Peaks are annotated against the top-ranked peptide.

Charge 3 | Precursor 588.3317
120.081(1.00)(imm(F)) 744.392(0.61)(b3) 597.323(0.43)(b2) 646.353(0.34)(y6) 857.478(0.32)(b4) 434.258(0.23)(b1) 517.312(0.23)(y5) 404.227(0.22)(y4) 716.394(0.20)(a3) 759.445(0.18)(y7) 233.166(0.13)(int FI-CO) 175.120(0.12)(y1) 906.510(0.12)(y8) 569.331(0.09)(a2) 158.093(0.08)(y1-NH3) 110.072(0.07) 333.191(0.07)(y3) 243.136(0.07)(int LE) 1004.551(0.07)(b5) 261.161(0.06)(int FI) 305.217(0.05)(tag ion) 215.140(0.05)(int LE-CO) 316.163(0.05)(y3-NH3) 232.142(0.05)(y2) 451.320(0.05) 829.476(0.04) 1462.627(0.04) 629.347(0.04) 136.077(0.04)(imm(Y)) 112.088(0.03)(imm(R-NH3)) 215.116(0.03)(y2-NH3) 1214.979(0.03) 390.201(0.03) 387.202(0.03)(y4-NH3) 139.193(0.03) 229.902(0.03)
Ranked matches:
1. [TMTpro]-EYFIFLELATGR, probability 0.99
Calculated monoisotopic mass: 1761.9626 Da
Backbone bonds with an ion: 11 of 11
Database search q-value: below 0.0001
Protein: CaM kinase-like vesicle-associated protein (Camkv, Q3UHL1)
Location: 94-105
Taxon: Mus musculus
Measured neutral mass: 1761.973 Da

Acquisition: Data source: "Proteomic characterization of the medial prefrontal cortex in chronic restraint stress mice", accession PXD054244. Sample origin: Mus musculus. Enzyme used for proteolysis: trypsin. Source instrument: Orbitrap Fusion Lumos.